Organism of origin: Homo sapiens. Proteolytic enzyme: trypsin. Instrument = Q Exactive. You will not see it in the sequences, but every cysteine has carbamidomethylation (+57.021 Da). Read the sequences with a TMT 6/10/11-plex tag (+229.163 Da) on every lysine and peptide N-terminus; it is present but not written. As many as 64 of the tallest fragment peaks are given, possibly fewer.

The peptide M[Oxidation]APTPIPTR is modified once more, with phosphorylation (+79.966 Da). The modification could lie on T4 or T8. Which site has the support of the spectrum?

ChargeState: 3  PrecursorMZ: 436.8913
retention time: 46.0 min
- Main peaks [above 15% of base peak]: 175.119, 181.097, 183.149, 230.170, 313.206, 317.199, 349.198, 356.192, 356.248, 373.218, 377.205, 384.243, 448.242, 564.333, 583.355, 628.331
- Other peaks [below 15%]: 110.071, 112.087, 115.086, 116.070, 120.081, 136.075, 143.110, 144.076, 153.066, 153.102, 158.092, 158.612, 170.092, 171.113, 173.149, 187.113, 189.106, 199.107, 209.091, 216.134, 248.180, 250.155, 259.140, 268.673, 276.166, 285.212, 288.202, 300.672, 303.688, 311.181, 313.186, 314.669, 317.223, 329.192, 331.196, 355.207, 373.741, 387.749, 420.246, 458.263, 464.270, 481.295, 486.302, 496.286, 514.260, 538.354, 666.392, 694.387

The ion evidence from y3 at 373.218, y4 at 486.302 and y5 at 583.355 matches a modified T4 and not a modification on T8. The site is T4, and the peptide is written M[Oxidation]APT[Phospho]PIPTR.

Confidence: 0.99
Labelled peaks: 175.119 y1, 276.166 y2, 373.218 y3, 187.113 y3++, 486.302 y4, 583.355 y5, 377.205 b1, 448.242 b2, 158.092 y1-NH3, 259.140 y2-NH3, 355.207 y3-H2O, 356.192 y3-NH3, 666.392 y6-H3PO4, 384.243 b2-CH4SO, 481.295 b3-CH4SO, 628.331 b4-H3PO4, 420.246 a2, 171.113 internal PT-CO, 181.097 internal PT-H2O, 199.107 internal PT, 112.087 immonium R-NH3, 230.170 tag ion